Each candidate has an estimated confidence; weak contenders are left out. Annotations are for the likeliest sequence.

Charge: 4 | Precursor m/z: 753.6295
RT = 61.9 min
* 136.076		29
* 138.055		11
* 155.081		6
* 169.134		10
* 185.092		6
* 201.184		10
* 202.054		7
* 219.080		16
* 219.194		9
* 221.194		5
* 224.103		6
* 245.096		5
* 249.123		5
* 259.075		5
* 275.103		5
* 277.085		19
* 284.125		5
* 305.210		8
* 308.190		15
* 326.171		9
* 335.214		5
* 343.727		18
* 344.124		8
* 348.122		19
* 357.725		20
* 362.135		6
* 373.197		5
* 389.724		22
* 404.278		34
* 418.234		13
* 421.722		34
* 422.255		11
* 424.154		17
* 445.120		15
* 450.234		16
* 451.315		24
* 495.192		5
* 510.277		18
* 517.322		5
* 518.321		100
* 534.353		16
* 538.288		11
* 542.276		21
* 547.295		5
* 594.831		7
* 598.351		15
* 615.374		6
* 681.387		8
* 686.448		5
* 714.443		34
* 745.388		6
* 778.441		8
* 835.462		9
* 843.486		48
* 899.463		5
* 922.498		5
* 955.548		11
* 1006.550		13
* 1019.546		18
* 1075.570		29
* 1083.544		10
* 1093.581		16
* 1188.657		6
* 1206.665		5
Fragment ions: 136.08 Imm-Y, 155.08 GP internal, 185.09 PS internal, 219.08 AM[Oxidation] internal, 259.08 M[Oxidation]E-H2O internal, 277.09 M[Oxidation]E internal, 305.21 intact tag, 326.17 PVE internal, 348.12 AM[Oxidation]E internal, 373.20 y3++, 404.28 b1, 421.72 y4++, 424.15 M[Oxidation]EF internal, 450.23 y5++, 451.32 y1, 495.19 AM[Oxidation]EF internal, 518.32 b2, 542.28 y7++, 598.35 b3-NH3, 615.37 b3, 686.45 a4, 714.44 b4, 745.39 y3, 843.49 b5, 899.46 y5, 1006.55 b6, 1075.57 b7-H2O, 1083.54 y7, 1093.58 b7, 1188.66 b8-H2O, 1206.67 b8
Suggested sequence: [iTRAQ8plex]-VNPVEYSIAM[Oxidation]EFLDPSGPM[Dioxidation]MK[iTRAQ8plex]
Estimated confidence: 45%
Lower-ranked matches: [iTRAQ8plex]-VNPVEYSIAM[Oxidation]EFLDPSGPMM[Dioxidation]K[iTRAQ8plex] - 45%
These differ only in where the modification sits.
Protein match: Sphingomyelin phosphodiesterase 4 (Smpd4, A0A8I6B4V4) | Observed mass: 3010.489 Da

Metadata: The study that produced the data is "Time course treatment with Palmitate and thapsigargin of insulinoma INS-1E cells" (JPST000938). The origin of the sample is Rattus rattus. Sample conditions: material: INS-1E insulinoma cells; strain: INS-1E. The protein sample was treated with trypsin for digestion. Fragment spectra were generated by HCD and measured on LTQ Orbitrap Velos.